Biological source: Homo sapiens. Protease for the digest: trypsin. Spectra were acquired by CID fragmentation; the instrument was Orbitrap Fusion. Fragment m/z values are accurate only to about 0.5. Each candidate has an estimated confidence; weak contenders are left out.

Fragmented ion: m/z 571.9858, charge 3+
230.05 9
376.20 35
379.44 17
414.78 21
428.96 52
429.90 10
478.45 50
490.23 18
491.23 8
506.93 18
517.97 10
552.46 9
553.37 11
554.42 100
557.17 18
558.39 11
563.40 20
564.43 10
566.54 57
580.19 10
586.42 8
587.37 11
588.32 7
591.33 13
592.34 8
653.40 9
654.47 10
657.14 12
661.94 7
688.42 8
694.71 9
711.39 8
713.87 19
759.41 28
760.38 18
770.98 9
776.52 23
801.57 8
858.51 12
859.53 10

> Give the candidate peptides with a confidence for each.
(tmt)-HYGLGVVGNWLNR (prob. 98%)

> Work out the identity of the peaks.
{"b5^2+": 379.44, "b6^2+": 428.96, "b7^2+": 478.45, "b8^2+": 506.93, "b3": 587.37, "b10^2+": 657.14, "b11^2+": 713.87, "y6": 759.41, "y6 isotope": 760.38, "y7": 858.51}